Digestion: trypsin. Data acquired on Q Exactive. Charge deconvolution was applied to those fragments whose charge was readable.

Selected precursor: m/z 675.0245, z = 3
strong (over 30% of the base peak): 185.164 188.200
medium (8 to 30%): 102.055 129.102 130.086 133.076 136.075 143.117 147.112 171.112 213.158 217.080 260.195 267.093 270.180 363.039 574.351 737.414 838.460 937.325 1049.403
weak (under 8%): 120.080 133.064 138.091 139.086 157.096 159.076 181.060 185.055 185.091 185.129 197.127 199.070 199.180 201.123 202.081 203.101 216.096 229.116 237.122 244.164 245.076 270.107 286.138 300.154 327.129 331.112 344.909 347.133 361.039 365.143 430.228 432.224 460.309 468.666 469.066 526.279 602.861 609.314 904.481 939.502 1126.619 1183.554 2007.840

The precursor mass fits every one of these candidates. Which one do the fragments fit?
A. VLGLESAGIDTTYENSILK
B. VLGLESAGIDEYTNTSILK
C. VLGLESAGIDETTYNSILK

Candidate C. Series b and y, matched ions: 6 for A, 6 for B and 9 for C.

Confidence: 0.99
Annotated peaks: 185.164 [a2], 136.075 [immonium Y], 838.460 [y7], 737.414 [y6], 147.112 [y1], 213.158 [b2], 130.086 [y1-NH3], 129.102 [y1-H2O], 260.195 [y2], 574.351 [y5], 270.180 [b3], 102.055 [immonium E], 939.502 [y8], 460.309 [y4], 286.138 [GID internal], 300.154 [GLE internal], 347.133 [YNS-H2O internal], 216.096 [SAG internal], 365.143 [YNS internal]